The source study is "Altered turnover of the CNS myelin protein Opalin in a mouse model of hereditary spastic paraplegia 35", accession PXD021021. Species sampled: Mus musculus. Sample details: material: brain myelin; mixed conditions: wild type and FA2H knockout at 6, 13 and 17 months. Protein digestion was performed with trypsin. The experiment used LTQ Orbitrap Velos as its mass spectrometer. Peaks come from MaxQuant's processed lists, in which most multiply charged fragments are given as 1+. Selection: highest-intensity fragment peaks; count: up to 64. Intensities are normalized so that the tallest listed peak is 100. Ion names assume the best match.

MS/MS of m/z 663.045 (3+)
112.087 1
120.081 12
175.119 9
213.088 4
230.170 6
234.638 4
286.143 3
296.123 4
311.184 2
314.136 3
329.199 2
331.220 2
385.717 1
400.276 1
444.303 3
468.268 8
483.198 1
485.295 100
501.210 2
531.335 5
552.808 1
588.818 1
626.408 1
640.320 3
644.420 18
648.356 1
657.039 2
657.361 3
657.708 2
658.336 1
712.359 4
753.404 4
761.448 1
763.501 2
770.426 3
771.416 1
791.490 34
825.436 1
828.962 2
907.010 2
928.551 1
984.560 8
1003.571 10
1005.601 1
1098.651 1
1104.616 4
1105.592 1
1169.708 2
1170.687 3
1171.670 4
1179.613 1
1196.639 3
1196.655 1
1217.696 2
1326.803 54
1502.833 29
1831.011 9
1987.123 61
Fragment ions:
* 175.119 = y1 +R
* 485.295 = y4 +PGR
* 770.426 = y7 +LGD
* 385.717 = y7²⁺
* 984.560 = y9 +TL
* 1196.639 = y11 +PD
* 828.962 = y15²⁺
* 331.220 = b1 +(+229.16)-T
* 444.303 = b2 +L
* 531.335 = b3 +S
* 644.420 = b4 +L
* 791.490 = b5 +F
* 1003.571 = b7 +PD
* 1104.616 = b8 +T
* 1217.696 = b9 +L
* 1502.833 = b12 +LGD
* 907.010 = b15²⁺ +PGR
* 468.268 = y4-NH3
* 234.638 = y4-NH3²⁺
* 640.320 = y6-NH3
* 753.404 = y7-NH3
* 1179.613 = y11-NH3
* 626.408 = b4-H2O
* 657.039 = parent-H2O³⁺
* 1987.123 = parent
* 213.088 = int(PD)
* 286.143 = int(LGD)
* 296.123 = int(PDT-H2O)
* 311.184 = int(PGR)
* 314.136 = int(PDT)
* 112.087 = immonium R-NH3
* 120.081 = immonium F
* 230.170 = intact tag
Assignment: (+229.16)-TLSLFPDTLLGDPGRR, 99%
Modified residues: a TMT 6/10/11-plex tag on the N-terminus | Molecular formula: C86[13C]4H148N23[15N]O26 | Monoisotopic mass: 1986.1101 Da | Matched intensity: 77% | Backbone bonds with an ion: 10 of 15 | Protein match: Potassium voltage-gated channel subfamily A member 6 (Kcna6, Q61923) | Protein positions: 58-73 | Species: Mus musculus | Measured neutral mass: 1986.113 Da | Residues whose order the peaks leave open: P6-D7, L10-D12, P13-R15